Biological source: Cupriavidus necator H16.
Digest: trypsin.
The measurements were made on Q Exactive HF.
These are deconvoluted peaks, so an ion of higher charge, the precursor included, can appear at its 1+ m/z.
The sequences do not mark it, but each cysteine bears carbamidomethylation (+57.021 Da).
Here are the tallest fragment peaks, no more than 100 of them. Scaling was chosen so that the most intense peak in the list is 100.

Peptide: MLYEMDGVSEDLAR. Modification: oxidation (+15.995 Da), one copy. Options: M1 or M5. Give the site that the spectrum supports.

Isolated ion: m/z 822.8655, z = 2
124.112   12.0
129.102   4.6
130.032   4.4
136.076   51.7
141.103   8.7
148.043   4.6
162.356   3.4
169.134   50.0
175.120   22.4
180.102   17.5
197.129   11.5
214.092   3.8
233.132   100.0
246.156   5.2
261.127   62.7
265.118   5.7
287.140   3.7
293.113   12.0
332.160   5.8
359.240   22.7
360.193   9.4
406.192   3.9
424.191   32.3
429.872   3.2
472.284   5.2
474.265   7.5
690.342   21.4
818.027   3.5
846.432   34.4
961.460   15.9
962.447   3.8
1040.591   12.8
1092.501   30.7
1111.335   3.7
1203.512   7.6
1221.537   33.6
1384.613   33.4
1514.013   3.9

For b2 at 261.127, y11 at 1221.537 and y12 at 1384.613, M1 gives a match and placement on M5 gives none. So it is M1: M(ox)LYEMDGVSEDLAR.

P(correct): 99%
Peaks accounted for: [(136.076, "immonium Y"), (175.120, "y1"), (197.129, "b2-64"), (233.132, "a2"), (246.156, "y2"), (261.127, "b2"), (265.118, "YE-28 internal"), (293.113, "YE internal"), (359.240, "y3"), (360.193, "b3-64"), (424.191, "b3"), (474.265, "y4"), (690.342, "y6"), (846.432, "y8"), (961.460, "y9"), (1092.501, "y10"), (1221.537, "y11"), (1384.613, "y12")]